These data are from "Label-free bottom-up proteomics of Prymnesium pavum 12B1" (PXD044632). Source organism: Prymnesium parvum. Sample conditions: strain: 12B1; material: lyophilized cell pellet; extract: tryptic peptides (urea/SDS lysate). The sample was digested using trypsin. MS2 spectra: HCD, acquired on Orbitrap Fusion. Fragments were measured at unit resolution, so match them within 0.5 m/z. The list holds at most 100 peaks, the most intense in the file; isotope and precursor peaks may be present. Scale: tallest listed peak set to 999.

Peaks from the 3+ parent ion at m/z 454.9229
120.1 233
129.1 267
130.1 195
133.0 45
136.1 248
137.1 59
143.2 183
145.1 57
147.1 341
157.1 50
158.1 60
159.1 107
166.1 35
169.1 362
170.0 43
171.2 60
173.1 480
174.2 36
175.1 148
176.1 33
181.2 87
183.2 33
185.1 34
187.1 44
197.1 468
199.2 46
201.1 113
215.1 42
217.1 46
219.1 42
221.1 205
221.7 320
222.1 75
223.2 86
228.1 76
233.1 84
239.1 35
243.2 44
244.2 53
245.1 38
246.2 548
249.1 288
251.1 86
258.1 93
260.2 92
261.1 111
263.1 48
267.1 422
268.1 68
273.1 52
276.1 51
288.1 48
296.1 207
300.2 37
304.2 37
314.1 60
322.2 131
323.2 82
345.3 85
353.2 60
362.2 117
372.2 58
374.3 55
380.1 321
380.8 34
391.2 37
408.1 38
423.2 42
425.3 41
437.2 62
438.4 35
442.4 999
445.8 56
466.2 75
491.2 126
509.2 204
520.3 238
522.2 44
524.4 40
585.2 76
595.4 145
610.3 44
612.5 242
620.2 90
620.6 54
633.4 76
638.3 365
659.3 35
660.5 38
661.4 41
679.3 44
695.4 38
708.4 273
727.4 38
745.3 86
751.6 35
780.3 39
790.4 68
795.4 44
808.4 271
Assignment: EHLEELGIPVVK
Estimated probability: 99%
Could also be: -
Modified residues: none; Bond coverage: 10 of 11
Labelled peaks:
mz,ion
147.1,y1+
246.2,y2+
345.3,y3+
173.1,y3++
442.4,y4+
221.7,y4++
612.5,y6+
267.1,b2+
380.1,b3+
509.2,b4+
638.3,b5+
808.4,b7+
129.1,y1-H2O+
595.4,y6-NH3+
249.1,b2-H2O+
362.2,b3-H2O+
491.2,b4-H2O+
620.2,b5-H2O+